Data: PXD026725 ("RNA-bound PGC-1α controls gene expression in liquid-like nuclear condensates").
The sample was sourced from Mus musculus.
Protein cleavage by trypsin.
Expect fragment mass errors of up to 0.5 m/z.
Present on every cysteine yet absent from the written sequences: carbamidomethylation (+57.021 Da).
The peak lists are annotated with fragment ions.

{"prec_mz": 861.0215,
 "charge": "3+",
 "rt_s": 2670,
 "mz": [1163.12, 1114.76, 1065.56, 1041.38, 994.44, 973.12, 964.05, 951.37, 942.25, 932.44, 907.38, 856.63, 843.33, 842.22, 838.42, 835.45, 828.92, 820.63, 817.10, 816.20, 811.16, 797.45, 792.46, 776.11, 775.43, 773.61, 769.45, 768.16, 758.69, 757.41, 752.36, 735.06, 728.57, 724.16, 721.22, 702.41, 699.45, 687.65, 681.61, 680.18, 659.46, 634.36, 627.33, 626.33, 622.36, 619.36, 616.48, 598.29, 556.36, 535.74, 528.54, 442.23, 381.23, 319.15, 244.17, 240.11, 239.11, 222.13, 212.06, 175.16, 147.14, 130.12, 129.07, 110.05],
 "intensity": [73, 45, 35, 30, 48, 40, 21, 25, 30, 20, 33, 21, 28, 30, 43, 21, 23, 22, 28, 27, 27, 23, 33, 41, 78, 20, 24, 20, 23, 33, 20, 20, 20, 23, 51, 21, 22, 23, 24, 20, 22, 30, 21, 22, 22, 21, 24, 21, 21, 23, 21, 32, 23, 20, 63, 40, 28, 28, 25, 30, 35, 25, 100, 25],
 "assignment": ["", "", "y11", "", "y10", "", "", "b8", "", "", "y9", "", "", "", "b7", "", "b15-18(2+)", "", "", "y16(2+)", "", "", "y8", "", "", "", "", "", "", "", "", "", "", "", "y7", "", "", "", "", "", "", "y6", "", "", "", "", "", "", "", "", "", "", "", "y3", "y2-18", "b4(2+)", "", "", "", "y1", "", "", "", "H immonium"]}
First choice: IHDLEDDLEM[Oxidation]SSDASDASGEEGSR
Certainty: 90%
Other candidates: none
Mods: oxidation on M10; Chemical formula: C100H157N29O49S; Precursor error: +0.8 ppm; Cleavages seen: 11 of 23; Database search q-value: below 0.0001; From protein: General transcription factor IIF subunit 1 (Gtf2f1, Q3THK3); Location: 207-230; Measured neutral mass: 2580.043 Da